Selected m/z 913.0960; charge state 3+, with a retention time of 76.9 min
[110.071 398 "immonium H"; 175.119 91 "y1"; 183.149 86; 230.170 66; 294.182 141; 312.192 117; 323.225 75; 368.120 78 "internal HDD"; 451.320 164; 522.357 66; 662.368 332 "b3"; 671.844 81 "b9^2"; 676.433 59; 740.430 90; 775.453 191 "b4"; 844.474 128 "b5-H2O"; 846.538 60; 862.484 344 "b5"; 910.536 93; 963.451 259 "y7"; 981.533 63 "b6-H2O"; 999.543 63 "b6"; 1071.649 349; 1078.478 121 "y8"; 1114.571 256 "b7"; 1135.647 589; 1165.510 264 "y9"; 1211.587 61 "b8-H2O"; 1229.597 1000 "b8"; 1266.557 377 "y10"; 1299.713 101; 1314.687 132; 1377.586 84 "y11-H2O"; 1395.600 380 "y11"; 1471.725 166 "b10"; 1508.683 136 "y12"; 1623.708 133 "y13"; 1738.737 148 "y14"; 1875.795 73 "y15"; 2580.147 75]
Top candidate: [+304.2071]-ELDLSHDDIETSDC[+57.0215]C[+57.0215]NLQLR (99%)
PTMs: a TMTpro tag on the N-terminus, carbamidomethylation on C14 and carbamidomethylation on C15 | Formula: C105[13C]7H182N30[15N]2O43S2 | Monoisotopic mass: 2736.2655 Da | Precursor mass error: +0.2 ppm | Cleavages seen: 12 of 19 | Observed mass: 2736.266 Da | Residues the ladder does not order: E1-D3, C14-L19

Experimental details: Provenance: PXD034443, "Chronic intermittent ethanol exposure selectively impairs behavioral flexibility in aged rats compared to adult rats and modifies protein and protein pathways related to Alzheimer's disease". Sample: Rattus norvegicus. Sample conditions: material: hippocampus; time: young adult (8 weeks old at start); tmt mix: ethanol gavage and water gavage rats; fraction: 7. Proteins were digested with trypsin. Spectra from Q Exactive HF.